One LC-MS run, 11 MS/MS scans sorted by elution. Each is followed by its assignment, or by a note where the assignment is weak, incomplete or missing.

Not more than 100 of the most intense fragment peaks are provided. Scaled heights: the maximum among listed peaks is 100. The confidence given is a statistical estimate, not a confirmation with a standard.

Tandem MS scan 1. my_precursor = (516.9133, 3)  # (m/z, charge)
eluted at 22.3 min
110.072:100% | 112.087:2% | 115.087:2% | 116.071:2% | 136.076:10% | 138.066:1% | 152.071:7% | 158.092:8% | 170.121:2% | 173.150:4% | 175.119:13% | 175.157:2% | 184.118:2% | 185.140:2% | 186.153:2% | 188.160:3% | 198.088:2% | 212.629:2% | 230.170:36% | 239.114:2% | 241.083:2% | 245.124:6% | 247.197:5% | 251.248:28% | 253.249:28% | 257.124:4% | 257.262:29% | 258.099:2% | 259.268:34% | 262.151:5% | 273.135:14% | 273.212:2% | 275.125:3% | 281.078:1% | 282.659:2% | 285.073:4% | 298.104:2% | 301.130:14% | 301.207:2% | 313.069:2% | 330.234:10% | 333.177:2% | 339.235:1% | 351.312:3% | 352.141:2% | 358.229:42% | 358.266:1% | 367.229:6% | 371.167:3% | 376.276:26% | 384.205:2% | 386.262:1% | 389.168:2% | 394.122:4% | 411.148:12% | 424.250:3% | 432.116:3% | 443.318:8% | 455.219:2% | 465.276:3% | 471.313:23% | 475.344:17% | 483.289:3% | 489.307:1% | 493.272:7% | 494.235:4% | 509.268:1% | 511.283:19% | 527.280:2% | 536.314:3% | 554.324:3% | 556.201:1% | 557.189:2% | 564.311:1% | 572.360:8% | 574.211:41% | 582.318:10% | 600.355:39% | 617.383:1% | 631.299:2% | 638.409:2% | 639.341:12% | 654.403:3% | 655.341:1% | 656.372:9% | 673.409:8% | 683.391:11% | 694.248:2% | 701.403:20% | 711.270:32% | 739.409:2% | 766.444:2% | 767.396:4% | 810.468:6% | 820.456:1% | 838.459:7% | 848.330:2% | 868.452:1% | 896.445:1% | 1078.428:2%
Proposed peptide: [+229.1629]-QIETHHYC[+45.9877]SR
Probability correct: 0.90
Source protein: Oil body-associated protein 2A (KIW84_015179, A0A9D5BQ22)
Labelled peaks: 110.072: Imm-H; 358.229: b1; 574.211: y4; 600.355: b3; 230.170: cleaved tag; 711.270: y5; 471.313: b2; 701.403: b4; 273.135: int(HY-CO); 301.130: int(HY); 175.119: y1; 411.148: y3; 683.391: b4-H2O; 136.076: Imm-Y; 330.234: a1; 673.409: a4; 158.092: y1-NH3; 572.360: a3; 443.318: a2; 838.459: b5; 245.124: y2-NH3; 810.468: a5; 262.151: y2; 285.073: int(YC[+45.9877]-CO); 394.122: y3-NH3; 275.125: int(HH); 557.189: y4-NH3; 694.248: y5-NH3; 239.114: int(TH); 112.087: Imm-R-NH3; 1078.428: y8; 313.069: int(YC[+45.9877]); 848.330: y6; 556.201: y4-H2O; 820.456: b5-H2O

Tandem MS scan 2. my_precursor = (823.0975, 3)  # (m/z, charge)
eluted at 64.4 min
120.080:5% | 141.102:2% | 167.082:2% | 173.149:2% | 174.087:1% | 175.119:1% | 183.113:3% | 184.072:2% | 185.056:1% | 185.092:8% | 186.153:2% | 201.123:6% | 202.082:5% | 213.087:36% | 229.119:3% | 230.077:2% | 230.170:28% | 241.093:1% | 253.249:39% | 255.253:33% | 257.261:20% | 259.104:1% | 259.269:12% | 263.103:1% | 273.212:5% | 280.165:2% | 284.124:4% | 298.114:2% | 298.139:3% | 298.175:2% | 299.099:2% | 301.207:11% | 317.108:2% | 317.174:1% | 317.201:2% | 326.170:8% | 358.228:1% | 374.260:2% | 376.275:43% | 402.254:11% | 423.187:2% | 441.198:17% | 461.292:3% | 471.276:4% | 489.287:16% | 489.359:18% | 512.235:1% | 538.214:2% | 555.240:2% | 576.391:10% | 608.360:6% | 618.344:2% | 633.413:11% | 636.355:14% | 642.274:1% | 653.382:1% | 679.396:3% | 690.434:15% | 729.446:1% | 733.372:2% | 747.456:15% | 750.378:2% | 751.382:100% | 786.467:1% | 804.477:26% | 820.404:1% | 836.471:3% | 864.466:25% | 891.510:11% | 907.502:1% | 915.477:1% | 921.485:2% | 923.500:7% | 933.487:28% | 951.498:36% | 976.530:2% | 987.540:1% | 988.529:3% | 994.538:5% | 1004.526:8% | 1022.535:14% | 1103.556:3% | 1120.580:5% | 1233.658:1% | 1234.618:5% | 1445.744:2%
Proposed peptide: [+229.1629]-ATSFDLSAPDLDNSGGGGSIK[+229.1629]
Probability correct: 0.99
Share of listed intensity explained: 81%
Labelled peaks: 751.382: b5; 376.275: y1; 951.498: b7; 213.087: int(PD); 933.487: b7-H2O; 230.170: cleaved tag; 804.477: y7; 864.466: b6; 489.359: y2; 441.198: int(PDLD); 489.287: b3; 747.456: y6; 690.434: y5; 1022.535: b8; 636.355: b4; 891.510: y8; 301.207: b1; 633.413: y4; 402.254: b2; 576.391: y3; 326.170: int(PDL); 185.092: int(PD-CO); 1004.526: b8-H2O; 923.500: a7; 608.360: a4; 201.123: int(LS); 120.080: Imm-F; 1120.580: y10; 1234.618: b10; 273.212: a1; 994.538: a8; 202.082: int(NS); 284.124: int(APD); 471.276: b3-H2O; 836.471: a6; 988.529: y9-NH3; 229.119: int(DL); 461.292: a3; 1103.556: y10-NH3; 183.113: int(LS-H2O); 750.378: y14-NH3++; 374.260: a2; 733.372: b5-H2O; 555.240: int(PDLDN); 618.344: b4-H2O; 184.072: int(NS-H2O); 1445.744: y13; 299.099: int(DNS-H2O); 230.077: int(DN); 317.108: int(DNS); 642.274: int(PDLDNS); 263.103: int(FD); 1233.658: y11; 786.467: y7-H2O; 241.093: int(NSG-H2O); 729.446: y6-H2O; 259.104: int(NSG); 987.540: y9-H2O; 174.087: int(NS-CO)

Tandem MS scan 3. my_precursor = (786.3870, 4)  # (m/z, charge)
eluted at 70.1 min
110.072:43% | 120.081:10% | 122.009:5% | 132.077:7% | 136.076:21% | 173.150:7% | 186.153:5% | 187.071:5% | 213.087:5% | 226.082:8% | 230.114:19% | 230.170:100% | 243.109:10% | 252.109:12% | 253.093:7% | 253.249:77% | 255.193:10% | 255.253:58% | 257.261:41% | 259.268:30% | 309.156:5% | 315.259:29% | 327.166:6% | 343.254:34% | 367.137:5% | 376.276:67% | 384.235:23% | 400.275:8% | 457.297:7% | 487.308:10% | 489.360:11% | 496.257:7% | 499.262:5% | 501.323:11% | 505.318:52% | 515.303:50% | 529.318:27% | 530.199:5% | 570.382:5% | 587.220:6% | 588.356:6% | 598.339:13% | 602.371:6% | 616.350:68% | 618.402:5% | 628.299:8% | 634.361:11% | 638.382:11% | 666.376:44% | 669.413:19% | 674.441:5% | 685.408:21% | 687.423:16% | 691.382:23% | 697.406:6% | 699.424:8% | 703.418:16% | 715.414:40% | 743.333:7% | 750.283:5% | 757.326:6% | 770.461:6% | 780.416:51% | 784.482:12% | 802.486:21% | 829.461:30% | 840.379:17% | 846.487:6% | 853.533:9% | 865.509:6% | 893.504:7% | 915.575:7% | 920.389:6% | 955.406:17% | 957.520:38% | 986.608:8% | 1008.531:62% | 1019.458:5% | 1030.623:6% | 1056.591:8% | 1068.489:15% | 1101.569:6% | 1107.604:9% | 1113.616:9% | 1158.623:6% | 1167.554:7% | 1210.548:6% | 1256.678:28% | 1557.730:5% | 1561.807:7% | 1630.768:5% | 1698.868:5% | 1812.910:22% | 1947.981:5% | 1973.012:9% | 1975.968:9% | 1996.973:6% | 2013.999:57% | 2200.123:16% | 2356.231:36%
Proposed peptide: [+229.1629]-IGDTVNQVGLGYDHNYVLDC[+45.9877]GEEK[+229.1629]
Probability correct: 0.90
Source protein: Aldose 1-epimerase (KIW84_010805, A0A9D4YN18)
Labelled peaks: 230.170: cleaved tag; 616.350: b4; 376.276: y1; 505.318: y2; 515.303: b3; 110.072: Imm-H; 715.414: b5; 957.520: b7; 343.254: b1; 829.461: b6; 315.259: a1; 691.382: y4; 1812.910: b15; 136.076: Imm-Y; 840.379: y5; 955.406: y6; 687.423: a5; 1068.489: y7; 598.339: b4-H2O; 634.361: y3; 487.308: a3; 1975.968: b16; 1113.616: b9; 400.275: b2; 1056.591: b8; 1561.807: b13; 1167.554: y8; 588.356: a4; 697.406: b5-H2O; 1698.868: b14; 1947.981: a16; 530.199: int(YDHN); 367.137: int(DHN)
Further peaks fit a co-eluting peptide: [+229.1629]-ATVTTVIALPPEEENALK[+229.1629], 3+, precursor 785.46. Ions: 489.360: y2; 501.323: b3; 602.371: b4; 674.441: y4; 703.418: b5; 802.486: b6; 915.575: b7; 986.608: b8; 1158.623: y8

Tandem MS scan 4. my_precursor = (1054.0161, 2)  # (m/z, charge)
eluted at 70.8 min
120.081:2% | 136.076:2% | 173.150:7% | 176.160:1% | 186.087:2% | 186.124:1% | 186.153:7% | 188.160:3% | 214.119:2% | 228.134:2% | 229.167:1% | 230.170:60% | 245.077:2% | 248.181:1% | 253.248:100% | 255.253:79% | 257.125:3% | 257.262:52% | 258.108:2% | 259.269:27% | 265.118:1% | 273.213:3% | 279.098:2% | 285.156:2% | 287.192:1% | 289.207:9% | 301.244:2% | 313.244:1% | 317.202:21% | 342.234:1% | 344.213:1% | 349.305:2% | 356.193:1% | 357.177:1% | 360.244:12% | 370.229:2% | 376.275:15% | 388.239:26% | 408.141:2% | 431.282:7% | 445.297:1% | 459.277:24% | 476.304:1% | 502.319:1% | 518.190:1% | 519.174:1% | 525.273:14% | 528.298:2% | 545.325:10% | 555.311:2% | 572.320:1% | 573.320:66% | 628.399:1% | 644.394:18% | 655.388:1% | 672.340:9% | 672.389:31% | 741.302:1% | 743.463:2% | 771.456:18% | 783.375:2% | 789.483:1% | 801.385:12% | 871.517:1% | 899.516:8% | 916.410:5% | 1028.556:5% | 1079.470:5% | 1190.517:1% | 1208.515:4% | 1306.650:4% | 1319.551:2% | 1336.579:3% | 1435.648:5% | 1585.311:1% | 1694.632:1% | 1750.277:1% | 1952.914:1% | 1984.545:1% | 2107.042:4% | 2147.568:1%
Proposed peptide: [+229.1629]-SAANVVQEYDEFC[+45.9877]K[+229.1629]
Probability correct: 0.90
Source protein: Poly [ADP-ribose] polymerase (KIW84_074439, A0A9D4VTX5)
Labelled peaks: 573.320: b4; 230.170: cleaved tag; 672.389: b5; 388.239: b2; 459.277: b3; 317.202: b1; 644.394: a5; 771.456: b6; 376.275: y1; 525.273: y2; 360.244: a2; 801.385: y4; 545.325: a4; 289.207: a1; 672.340: y3; 899.516: b7; 431.282: a3; 1028.556: b8; 1079.470: y6; 1435.648: y9; 916.410: y5; 1306.650: b10; 1208.515: y7; 1336.579: y8; 257.125: int(AAN); 1319.551: y8-NH3; 136.076: Imm-Y; 279.098: int(YD); 743.463: a6; 258.108: int(QE); 245.077: int(DE); 214.119: int(NV); 120.081: Imm-F; 783.375: y4-H2O; 285.156: int(ANV); 186.087: int(AN); 408.141: int(EYD); 228.134: int(VQ); 370.229: b2-H2O; 555.311: b4-H2O; 186.124: int(NV-CO); 871.517: a7; 356.193: int(AANV); 1190.517: y7-H2O; 357.177: int(VQE)

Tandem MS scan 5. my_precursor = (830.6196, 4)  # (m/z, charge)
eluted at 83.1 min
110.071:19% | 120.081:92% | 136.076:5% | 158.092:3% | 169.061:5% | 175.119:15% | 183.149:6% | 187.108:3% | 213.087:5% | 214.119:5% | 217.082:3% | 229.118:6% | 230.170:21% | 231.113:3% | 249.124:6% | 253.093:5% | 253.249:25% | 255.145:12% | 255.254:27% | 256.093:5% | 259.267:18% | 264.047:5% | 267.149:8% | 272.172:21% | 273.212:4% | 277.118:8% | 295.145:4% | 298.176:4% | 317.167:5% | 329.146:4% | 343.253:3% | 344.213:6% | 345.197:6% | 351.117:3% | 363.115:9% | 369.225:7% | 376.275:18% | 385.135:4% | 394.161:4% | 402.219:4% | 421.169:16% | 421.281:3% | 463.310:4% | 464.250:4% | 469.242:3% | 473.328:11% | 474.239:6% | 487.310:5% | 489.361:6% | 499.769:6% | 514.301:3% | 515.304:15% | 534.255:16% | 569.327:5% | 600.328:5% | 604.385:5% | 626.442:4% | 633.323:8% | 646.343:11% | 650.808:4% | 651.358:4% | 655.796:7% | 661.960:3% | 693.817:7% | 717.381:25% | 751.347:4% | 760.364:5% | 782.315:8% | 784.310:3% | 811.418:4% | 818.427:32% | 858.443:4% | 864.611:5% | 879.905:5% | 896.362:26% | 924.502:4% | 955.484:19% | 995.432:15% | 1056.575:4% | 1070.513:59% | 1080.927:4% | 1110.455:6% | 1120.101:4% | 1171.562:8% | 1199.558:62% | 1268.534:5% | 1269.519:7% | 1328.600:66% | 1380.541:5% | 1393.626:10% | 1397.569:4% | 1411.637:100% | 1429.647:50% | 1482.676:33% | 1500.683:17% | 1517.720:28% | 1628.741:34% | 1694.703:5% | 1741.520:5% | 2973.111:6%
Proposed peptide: [+229.1629]-DGLMATHDEETAQFFEGTDVNC[+45.9877]VLC[+45.9877]PR
Probability correct: 0.90
Source protein: Phospholipase D (KIW84_077038, A0A9D5A072)
Labelled peaks: 1411.637: b11-H2O; 120.081: Imm-F; 1328.600: b10; 1199.558: b9; 1070.513: b8; 1429.647: b11; 1628.741: b13; 1482.676: b12-H2O; 818.427: b6; 896.362: y7; 717.381: b5; 272.172: y2; 230.170: cleaved tag; 110.071: Imm-H; 955.484: b7; 1500.683: b12; 534.255: y4; 421.169: y3; 175.119: y1; 515.304: b3; 995.432: y8; 255.145: y2-NH3; 646.343: b4; 363.115: int(VNC[+45.9877]); 277.118: int(FE); 267.149: int(FF-CO); 782.315: y6; 633.323: y5; 1171.562: a9; 655.796: b10-H2O++; 345.197: b1; 249.124: int(FE-CO); 1110.455: y9; 253.093: int(HD); 1268.534: y11; 317.167: y5++; 487.310: a3; 264.047: int(NC[+45.9877]); 1380.541: y12-NH3; 214.119: int(VN); 295.145: int(FF); 1397.569: y12; 329.146: int(DVN); 402.219: b2; 469.242: b7-H2O++; 158.092: y1-NH3; 217.082: int(TD)

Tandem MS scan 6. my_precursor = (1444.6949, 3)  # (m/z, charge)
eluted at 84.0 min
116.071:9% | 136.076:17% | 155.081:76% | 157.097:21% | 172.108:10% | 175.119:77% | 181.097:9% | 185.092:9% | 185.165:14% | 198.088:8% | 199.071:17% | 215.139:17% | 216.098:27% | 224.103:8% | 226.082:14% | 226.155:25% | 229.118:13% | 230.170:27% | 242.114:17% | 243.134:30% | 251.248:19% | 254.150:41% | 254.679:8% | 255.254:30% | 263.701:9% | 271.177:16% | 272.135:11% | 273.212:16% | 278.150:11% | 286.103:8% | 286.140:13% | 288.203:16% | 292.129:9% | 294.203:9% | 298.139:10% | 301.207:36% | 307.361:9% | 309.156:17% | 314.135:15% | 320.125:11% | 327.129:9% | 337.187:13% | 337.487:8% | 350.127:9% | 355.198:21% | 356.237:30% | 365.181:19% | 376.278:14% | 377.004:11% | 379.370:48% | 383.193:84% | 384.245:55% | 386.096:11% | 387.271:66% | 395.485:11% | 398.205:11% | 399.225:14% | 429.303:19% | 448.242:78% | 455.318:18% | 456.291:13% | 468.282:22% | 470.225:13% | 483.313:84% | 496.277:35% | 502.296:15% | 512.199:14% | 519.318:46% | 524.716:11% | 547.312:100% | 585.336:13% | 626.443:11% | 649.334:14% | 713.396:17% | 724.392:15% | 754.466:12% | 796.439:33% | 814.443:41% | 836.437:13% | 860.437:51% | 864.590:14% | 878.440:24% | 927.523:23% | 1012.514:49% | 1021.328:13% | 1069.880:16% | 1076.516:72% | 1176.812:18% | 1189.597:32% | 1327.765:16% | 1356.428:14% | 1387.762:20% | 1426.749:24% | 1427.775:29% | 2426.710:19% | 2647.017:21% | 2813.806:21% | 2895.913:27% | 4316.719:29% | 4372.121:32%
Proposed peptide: [+229.1629]-AM[+15.9949]VPTDSEIENTNISPGVELVESSSSYQMLTQM[+15.9949]DVLR
Probability correct: 0.90
Share of listed intensity explained: 53%
Source protein: CBS domain-containing protein (KIW84_058323, A0A9D4X4N2)
Labelled peaks: 547.312: b3; 483.313: b3-CH4SO; 383.193: int(PGVE); 448.242: b2; 175.119: y1; 1076.516: b8; 387.271: y3; 384.245: b2-CH4SO; 860.437: b6; 1012.514: b8-CH4SO; 519.318: a3; 814.443: y7-CH4SO; 254.150: int(PGV); 301.207: b1; 496.277: int(PGVEL); 796.439: b6-CH4SO; 1189.597: b9; 230.170: cleaved tag; 878.440: y7; 927.523: y8-CH4SO; 355.198: int(ISPG); 242.114: int(SPG); 713.396: y6-CH4SO; 136.076: Imm-Y; 288.203: y2; 271.177: y2-NH3; 273.212: a1; 314.135: int(PTD); 502.296: y4; 399.225: int(GVEL); 649.334: y5; 286.140: int(GVE); 585.336: y5-CH4SO; 224.103: int(SPG-H2O)

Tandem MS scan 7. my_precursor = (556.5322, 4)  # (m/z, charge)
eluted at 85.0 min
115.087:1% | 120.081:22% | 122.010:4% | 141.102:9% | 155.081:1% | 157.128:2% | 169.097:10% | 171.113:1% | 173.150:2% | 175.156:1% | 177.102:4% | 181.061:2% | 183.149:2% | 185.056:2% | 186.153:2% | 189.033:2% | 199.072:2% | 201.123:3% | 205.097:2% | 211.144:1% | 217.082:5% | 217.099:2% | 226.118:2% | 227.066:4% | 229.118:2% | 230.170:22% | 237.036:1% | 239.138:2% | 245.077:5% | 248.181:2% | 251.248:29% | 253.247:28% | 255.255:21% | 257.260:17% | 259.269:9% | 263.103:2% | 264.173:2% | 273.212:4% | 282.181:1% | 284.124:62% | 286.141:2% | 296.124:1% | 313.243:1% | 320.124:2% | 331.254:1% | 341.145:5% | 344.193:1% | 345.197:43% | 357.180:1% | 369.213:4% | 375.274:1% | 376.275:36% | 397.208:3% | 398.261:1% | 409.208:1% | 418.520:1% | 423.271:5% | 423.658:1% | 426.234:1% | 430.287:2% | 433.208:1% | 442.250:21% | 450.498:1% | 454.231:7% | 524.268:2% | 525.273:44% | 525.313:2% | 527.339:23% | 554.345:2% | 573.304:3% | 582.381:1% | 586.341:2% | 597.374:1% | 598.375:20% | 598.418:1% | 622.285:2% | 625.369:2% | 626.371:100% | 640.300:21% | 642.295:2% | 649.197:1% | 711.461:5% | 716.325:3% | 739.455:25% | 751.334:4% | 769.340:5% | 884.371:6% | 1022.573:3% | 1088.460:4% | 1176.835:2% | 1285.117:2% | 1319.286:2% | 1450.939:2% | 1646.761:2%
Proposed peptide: [+229.1629]-DPLAIPADLGFDEDC[+45.9877]K[+229.1629]
Probability correct: 0.90
Source protein: NADPH-dependent aldehyde reductase 1 (KIW84_030484, A0A9D4XPH4)
Labelled peaks: 626.371: b4; 284.124: int(PAD); 525.273: y2; 345.197: b1; 376.275: y1; 739.455: b5; 527.339: a3; 230.170: cleaved tag; 120.081: Imm-F; 442.250: b2; 640.300: y3; 598.375: a4; 169.097: int(PA); 141.102: int(PA-CO); 454.231: int(PADLG); 884.371: y5; 245.077: int(DE); 217.082: int(DE-CO); 769.340: y4; 711.461: a5; 177.102: int(GF-CO); 1088.460: y7; 751.334: y4-H2O; 227.066: int(DE-H2O); 201.123: int(DL-CO); 397.208: int(IPAD); 1022.573: b8; 286.141: int(DLG); 263.103: int(FD); 229.118: int(DL); 205.097: int(GF); 183.149: int(PL-CO); 622.285: y3-H2O; 320.124: int(GFD); 211.144: int(PL); 433.208: int(DLGF); 282.181: int(PLA); 171.113: int(LG)

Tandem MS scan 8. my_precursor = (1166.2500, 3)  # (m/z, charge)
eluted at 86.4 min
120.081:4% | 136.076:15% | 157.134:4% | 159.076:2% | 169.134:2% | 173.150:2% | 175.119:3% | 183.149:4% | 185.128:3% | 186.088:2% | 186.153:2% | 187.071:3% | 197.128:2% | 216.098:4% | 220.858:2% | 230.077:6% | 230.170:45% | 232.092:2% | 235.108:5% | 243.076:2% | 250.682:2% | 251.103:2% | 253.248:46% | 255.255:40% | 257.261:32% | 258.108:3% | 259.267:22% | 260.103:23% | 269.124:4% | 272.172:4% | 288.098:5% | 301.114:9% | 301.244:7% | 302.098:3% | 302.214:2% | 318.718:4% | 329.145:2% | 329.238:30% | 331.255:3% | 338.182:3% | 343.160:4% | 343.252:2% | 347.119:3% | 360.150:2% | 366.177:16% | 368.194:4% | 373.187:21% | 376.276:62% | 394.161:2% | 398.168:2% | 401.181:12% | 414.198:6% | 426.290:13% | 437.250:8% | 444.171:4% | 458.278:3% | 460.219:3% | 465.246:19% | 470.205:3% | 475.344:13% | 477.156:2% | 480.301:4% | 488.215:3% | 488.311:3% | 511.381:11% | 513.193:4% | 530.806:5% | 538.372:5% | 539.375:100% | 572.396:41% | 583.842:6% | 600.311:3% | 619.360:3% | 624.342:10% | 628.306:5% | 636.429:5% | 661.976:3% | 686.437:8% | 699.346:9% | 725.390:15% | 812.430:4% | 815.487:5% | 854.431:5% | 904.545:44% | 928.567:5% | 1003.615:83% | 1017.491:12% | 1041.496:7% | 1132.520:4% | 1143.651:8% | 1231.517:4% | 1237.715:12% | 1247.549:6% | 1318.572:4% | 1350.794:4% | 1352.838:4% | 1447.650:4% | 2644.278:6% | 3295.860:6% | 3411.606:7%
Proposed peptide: [+229.1629]-VPIPPGNVYAINDALSAEGAADDYETC[+45.9877]VK[+229.1629]
Probability correct: 0.90
Source protein: Probable 6-phosphogluconolactonase (KIW84_052301, A0A9D4WRB9)
Labelled peaks: 539.375: b3; 1003.615: b8; 376.276: y1; 230.170: cleaved tag; 904.545: b7; 329.238: b1; 465.246: int(PPGNV); 366.177: int(PPGN); 136.076: Imm-Y; 725.390: y4; 426.290: b2; 475.344: y2; 1237.715: b10; 1017.491: y6; 511.381: a3; 624.342: y3; 301.114: int(NDA); 301.244: a1; 1247.549: y8; 414.198: int(AIND); 230.077: int(ND); 235.108: int(YA); 854.431: y5; 628.306: int(PPGNVY); 636.429: b4; 157.134: int(AI-CO); 1350.794: b11; 1132.520: y7; 269.124: int(PGN); 368.194: int(PGNV); 343.160: int(IND); 302.098: int(ADD); 185.128: int(AI); 187.071: int(DA); 258.108: int(AEG); 394.161: int(YET); 329.145: int(AEGA); 159.076: int(SA)

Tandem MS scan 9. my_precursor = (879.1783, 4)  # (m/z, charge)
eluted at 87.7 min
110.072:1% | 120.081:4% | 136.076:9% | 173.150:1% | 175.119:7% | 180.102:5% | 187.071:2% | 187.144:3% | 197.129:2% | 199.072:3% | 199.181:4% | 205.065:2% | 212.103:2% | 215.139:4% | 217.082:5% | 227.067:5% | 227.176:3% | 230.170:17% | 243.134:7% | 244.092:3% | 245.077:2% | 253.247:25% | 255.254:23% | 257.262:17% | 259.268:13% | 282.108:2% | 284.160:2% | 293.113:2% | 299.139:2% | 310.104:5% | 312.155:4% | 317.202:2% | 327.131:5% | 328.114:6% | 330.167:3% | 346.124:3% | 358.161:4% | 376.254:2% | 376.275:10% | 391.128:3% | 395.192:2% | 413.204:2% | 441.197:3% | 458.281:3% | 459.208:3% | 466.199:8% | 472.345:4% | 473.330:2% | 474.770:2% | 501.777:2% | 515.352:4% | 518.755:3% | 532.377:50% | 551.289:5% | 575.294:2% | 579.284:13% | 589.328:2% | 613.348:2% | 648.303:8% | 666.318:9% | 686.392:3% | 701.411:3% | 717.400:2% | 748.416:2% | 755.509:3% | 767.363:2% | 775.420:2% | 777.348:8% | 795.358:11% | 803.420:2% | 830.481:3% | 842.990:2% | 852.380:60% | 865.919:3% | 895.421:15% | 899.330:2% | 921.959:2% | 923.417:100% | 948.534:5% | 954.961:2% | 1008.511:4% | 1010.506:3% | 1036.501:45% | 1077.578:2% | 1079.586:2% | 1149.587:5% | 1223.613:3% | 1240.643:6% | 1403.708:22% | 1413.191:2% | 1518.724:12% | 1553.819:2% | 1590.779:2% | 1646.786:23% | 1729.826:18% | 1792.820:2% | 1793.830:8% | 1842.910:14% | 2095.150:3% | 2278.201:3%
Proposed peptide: [+229.1629]-SC[+45.9877]ISEGAIIEDTLLM[+15.9949]GADYYETEADK[+229.1629]R
Probability correct: 0.90
Source protein: Glucose-1-phosphate adenylyltransferase (agpS2, Q43816)
Labelled peaks: 923.417: b7; 852.380: b6; 532.377: y2; 1036.501: b8; 1646.786: y12; 1403.708: y9; 1729.826: y13-CH4SO; 230.170: cleaved tag; 895.421: a7; 1842.910: y14-CH4SO; 579.284: b3; 1518.724: y10; 795.358: b5; 136.076: Imm-Y; 666.318: b4; 648.303: b4-H2O; 466.199: b2; 777.348: b5-H2O; 1793.830: y13; 175.119: y1; 243.134: int(IE); 1240.643: y8; 328.114: int(EDT-H2O); 217.082: int(SE); 551.289: a3; 1149.587: b9; 227.067: int(ED-H2O); 948.534: y6; 515.352: y2-NH3; 358.161: int(IED); 215.139: int(TL); 1008.511: a8; 312.155: int(ISE-H2O); 199.181: int(II-CO); 459.208: int(IEDT); 187.144: int(TL-CO); 701.411: y4-NH3; 346.124: int(EDT); 227.176: int(II); 1010.506: y15++; 244.092: int(GAD); 330.167: int(ISE); 1223.613: y8-NH3; 199.072: int(SE-H2O); 391.128: int(M[+15.9949]GAD); 1077.578: y7; 245.077: int(ED); 205.065: int(M[+15.9949]G); 197.129: int(TL-H2O); 474.770: y6++; 317.202: b1; 293.113: int(YE); 767.363: a5; 187.071: int(EG)

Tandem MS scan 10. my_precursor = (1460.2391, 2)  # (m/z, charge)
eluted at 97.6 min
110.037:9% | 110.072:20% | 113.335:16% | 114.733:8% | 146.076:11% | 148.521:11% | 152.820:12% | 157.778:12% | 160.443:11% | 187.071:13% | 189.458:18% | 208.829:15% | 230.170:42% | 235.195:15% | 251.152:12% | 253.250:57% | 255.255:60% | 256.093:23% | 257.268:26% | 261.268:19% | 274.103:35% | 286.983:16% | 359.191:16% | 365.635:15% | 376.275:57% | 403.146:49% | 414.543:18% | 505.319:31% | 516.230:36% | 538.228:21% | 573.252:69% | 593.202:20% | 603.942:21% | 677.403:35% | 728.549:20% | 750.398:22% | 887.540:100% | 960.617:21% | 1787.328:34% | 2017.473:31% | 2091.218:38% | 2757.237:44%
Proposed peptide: [+42.0106]-SSGELGC[+45.9877]IYASLILHDDGIPITAEK[+229.1629]
Probability correct: 0.90
Source protein: 60S acidic ribosomal protein P1 (KIW84_052253, A0A9D5AEN7)
Labelled peaks: 887.540: y6; 573.252: b6; 376.275: y1; 403.146: b4; 230.170: cleaved tag; 516.230: b5; 274.103: b3; 677.403: y4; 505.319: y2; 256.093: b3-H2O; 110.072: Imm-H

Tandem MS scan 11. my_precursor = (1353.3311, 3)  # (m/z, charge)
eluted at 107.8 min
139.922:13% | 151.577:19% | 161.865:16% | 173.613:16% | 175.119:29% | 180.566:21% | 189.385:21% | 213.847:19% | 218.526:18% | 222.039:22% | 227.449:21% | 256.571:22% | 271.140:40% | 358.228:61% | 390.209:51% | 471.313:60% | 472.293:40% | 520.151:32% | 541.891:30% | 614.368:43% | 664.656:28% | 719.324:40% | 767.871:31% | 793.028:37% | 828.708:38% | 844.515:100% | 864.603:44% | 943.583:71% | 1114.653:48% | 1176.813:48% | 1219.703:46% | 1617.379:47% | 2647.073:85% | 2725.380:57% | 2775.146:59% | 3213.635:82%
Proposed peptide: [+229.1629]-QLPYLVGNIVEILEMNPEDEAEEDGANIDLDSQR
Probability correct: 0.60
Other contenders: another sequence or form (prob. 0.40)
Labelled peaks: 844.515: b5; 943.583: b6; 358.228: b1; 471.313: b2; 390.209: y3; 1114.653: b8; 271.140: int(VGN); 175.119: y1

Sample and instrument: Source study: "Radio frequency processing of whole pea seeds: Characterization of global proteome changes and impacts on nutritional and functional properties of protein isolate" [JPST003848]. The sample originates from Lathyrus oleraceus subsp. oleraceus. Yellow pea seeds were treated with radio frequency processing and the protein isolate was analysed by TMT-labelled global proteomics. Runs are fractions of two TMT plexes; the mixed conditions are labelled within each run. Protease used: trypsin. The mass spectrometer used for acquisition was Q Exactive.